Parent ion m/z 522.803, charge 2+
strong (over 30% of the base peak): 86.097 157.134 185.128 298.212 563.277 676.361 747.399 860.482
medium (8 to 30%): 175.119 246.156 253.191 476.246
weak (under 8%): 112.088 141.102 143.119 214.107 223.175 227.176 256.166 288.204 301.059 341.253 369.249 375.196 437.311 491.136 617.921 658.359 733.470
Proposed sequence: ALLALSTEAR
P(correct): 0.90
Modified residues: none
Share of listed intensity explained: 93%
Bond coverage: 8 of 9
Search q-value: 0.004
From protein: Small ribosomal subunit protein uS4 (rps4p, A0A060HHK3)
Explained peaks:
- imm. L/I, 86.097
- imm. R-NH3, 112.088
- a2, 157.134
- y1, 175.119
- b2, 185.128
- internal LL, 227.176
- y2, 246.156
- b3, 298.212
- a4, 341.253
- b4, 369.249
- y3, 375.196
- y4, 476.246
- y5, 563.277
- y6, 676.361
- y7, 747.399
- y8, 860.482

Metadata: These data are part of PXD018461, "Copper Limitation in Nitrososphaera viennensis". Sample origin: Nitrososphaera viennensis EN76. Recorded for this sample: strain: EN76; material: cells; treatment: copper limitation (TETA chelator); time: 13 days; extract: TRIzol protein extract. The proteins had been digested by trypsin. MS used: Q Exactive Plus. Peaks come from MaxQuant's processed lists, in which most multiply charged fragments are given as 1+.